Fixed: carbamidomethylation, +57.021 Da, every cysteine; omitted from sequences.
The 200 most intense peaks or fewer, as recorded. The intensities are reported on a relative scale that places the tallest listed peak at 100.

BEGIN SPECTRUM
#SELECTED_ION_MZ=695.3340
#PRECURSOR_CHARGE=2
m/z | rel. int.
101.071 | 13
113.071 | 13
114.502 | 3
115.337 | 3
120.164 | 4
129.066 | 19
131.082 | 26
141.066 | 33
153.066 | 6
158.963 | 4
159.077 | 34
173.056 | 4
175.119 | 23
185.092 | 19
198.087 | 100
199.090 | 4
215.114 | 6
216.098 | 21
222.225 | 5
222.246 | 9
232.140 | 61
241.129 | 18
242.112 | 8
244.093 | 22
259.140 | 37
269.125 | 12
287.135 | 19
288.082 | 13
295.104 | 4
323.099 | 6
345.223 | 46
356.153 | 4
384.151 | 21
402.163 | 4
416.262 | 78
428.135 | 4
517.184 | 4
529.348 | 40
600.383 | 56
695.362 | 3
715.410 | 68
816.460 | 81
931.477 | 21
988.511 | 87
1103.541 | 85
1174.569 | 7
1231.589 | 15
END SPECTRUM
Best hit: GTGADGDTDALALGR
Certainty: near certain, 99%
Mods: none
Formula: C55H92N18O24
Calculated monoisotopic mass: 1388.6532 Da
Precursor error: +0.2 ppm
Explained intensity: 90%
Observed mass: 1388.653 Da
Residues whose order the peaks leave open: G1-T2
Peak annotations: 175.119 is y1 | 232.140 is y2 | 345.223 is y3 | 416.262 is y4 | 529.348 is y5 | 600.383 is y6 | 715.410 is y7 | 816.460 is y8 | 931.477 is y9 | 988.511 is y10 | 1103.541 is y11 | 1174.569 is y12 | 1231.589 is y13 | 159.077 is b2 | 216.098 is b3 | 287.135 is b4 | 402.163 is b5 | 215.114 is y2-NH3 | 141.066 is b2-H2O | 198.087 is b3-H2O | 269.125 is b4-H2O | 384.151 is b5-H2O | 131.082 is a2 | 259.140 is a4 | 101.071 is internal GA-CO | 129.066 is internal GA | 173.056 is internal DG | 244.093 is internal GAD | 288.082 is internal DGD | 199.090 is b3-H2O isotope

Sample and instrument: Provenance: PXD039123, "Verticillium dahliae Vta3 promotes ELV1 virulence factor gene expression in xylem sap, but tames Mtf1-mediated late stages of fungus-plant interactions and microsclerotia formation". Sample from Verticillium dahliae JR2. The study examines how the transcription factor Vta3 of the tomato wilt fungus Verticillium dahliae controls virulence genes and the regulator Mtf1. For proteomics, GFP-Trap pull-downs from the wild type, a free-GFP strain and a Vta3-GFP strain tested whether Mtf1 co-purifies with Vta3. Mycelium grown 5 days in potato dextrose medium; protein extraction, GFP-Trap agarose pull-down, chloroform-methanol extraction, trypsin digest with RapiGest, StageTip cleanup; nanoLC-MS/MS on Q Exactive HF (HCD), MaxQuant/Perseus label-free analysis. Conditions of this sample: strain: JR2; material: mycelium; medium: potato dextrose medium; time: 5 days growth; extract: GFP-Trap pull-down eluate. Digested with trypsin. MS instrument: Q Exactive HF. Note that fragments of known charge are reported as if singly charged.